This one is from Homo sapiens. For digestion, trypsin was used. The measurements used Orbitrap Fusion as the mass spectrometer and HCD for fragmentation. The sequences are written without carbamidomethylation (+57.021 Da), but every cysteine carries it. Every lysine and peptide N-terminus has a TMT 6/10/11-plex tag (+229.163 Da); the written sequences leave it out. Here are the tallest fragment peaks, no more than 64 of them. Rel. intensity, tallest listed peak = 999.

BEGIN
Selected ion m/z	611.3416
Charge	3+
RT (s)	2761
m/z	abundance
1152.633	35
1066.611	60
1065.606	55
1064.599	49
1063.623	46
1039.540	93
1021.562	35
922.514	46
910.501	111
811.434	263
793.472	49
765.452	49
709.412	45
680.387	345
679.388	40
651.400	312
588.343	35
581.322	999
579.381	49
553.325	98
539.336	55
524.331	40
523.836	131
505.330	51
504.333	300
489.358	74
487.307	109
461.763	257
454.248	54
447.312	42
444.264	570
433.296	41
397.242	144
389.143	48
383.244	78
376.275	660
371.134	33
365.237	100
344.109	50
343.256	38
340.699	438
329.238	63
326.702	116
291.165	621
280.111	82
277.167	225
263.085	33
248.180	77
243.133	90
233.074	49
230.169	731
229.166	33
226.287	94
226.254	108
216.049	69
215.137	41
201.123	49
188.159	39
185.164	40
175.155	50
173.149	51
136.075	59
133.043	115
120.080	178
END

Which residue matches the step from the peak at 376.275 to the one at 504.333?
A difference of 128.058 is observed; it matches glutamine (Q), residue mass 128.059.

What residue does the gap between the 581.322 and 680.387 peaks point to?
Delta = 99.065; match: valine (V) (residue mass 99.068).

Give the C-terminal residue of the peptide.
K (lysine).

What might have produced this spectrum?
VDHVIEVCFQK
Confidence: 99%

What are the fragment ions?
120.080 (imm(F)), 133.043 (imm(C(cam))), 215.137 (IE-CO internal), 230.169 (intact tag), 243.133 (IE internal), 291.165 (b3^2), 329.238 (b1), 340.699 (b4^2), 376.275 (y1), 397.242 (b5^2), 444.264 (b2), 461.763 (b6^2), 487.307 (y2-NH3), 504.333 (y2), 553.325 (a3), 581.322 (b3), 651.400 (y3), 680.387 (b4), 793.472 (b5), 811.434 (y4), 910.501 (y5), 922.514 (b6), 1039.540 (y6), 1152.633 (y7)

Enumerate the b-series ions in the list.
b1, b2, b3, b4, b5 and b6.

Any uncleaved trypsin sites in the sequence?
Zero missed sites.

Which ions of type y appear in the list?
y1, y2, y3, y4, y5, y6 and y7.

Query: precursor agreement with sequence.
Computed m/z 611.3429, giving -2.1 ppm error.